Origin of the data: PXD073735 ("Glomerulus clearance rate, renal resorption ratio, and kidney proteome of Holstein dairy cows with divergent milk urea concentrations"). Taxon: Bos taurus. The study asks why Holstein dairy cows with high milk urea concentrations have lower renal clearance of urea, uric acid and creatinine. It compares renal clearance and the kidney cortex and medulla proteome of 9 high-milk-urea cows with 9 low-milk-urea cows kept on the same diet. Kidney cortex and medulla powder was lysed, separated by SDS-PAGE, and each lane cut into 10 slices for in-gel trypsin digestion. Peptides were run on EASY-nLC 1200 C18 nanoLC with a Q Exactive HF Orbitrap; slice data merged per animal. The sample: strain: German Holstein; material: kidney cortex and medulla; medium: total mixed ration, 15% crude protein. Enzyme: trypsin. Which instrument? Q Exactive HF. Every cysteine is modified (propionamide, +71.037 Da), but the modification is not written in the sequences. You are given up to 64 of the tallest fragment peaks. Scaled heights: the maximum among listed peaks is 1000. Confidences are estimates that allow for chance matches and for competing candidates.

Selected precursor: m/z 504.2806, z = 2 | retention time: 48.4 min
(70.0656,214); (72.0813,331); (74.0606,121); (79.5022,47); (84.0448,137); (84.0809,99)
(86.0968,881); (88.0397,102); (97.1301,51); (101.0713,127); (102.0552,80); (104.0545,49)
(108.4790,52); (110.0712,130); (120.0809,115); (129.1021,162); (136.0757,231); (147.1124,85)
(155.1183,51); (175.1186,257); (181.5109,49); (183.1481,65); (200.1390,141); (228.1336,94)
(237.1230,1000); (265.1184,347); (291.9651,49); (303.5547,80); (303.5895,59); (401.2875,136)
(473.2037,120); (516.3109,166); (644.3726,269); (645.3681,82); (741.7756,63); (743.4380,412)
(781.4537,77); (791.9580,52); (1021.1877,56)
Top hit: TYVQDILR, probability 99%
PTMs: none; Chemical formula: C45H74N12O14; Monoisotopic mass: 1006.5447 Da; Share of listed intensity explained: 72%; Cleavages seen: 5 of 7; Protein's organism: Bos taurus; Observed mass: 1006.547 Da; Order taken from the database: T1-Y2
Labelled peaks: imm. V (72.0813) | a1 (74.0606) | imm. Q-NH3 (84.0448) | imm. L/I (86.0968) | imm. D (88.0397) | imm. Q (101.0713) | imm. Y (136.0757) | y1 (175.1186) | internal VQ-CO (200.1390) | internal VQ (228.1336) | a2 (237.1230) | b2 (265.1184) | y3 (401.2875) | y4 (516.3109) | y5 (644.3726) | y6 (743.4380)